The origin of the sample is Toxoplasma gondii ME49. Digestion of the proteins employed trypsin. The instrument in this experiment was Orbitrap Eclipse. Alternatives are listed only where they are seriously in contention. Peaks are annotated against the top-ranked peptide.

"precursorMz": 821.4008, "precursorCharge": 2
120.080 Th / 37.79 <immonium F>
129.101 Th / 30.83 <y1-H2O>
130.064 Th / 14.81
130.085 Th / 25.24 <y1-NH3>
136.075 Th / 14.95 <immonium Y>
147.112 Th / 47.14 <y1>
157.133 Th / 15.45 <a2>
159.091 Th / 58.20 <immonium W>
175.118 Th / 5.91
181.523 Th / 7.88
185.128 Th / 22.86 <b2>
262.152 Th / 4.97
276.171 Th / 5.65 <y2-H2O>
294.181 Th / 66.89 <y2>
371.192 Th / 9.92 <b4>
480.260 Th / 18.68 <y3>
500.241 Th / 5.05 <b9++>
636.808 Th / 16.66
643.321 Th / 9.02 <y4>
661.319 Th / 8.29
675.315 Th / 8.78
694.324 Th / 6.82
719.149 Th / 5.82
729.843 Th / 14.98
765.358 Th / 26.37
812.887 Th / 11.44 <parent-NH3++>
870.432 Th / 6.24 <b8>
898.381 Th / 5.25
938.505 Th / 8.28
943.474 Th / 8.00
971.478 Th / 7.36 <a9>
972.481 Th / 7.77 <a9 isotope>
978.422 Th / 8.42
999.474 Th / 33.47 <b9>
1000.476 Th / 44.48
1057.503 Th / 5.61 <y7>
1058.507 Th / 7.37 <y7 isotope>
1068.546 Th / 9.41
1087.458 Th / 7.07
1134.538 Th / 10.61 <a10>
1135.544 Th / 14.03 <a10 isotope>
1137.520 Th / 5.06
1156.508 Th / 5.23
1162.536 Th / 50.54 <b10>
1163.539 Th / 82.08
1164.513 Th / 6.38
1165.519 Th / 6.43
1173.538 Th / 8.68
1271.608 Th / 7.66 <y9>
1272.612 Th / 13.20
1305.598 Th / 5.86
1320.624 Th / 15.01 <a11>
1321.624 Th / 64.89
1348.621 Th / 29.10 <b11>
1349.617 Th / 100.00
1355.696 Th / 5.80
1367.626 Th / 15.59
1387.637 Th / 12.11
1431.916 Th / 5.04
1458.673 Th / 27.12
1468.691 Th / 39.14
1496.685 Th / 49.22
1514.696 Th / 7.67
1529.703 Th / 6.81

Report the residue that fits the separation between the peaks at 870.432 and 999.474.
Taking the difference yields 129.042, in agreement with glutamate (E), residue mass 129.043.

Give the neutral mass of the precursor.
1640.787 Da, i.e. (m/z − 1.00728) × 2.

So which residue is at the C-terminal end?
K = lysine.

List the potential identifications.
- LAADVDREEYWFK (prob. 99%)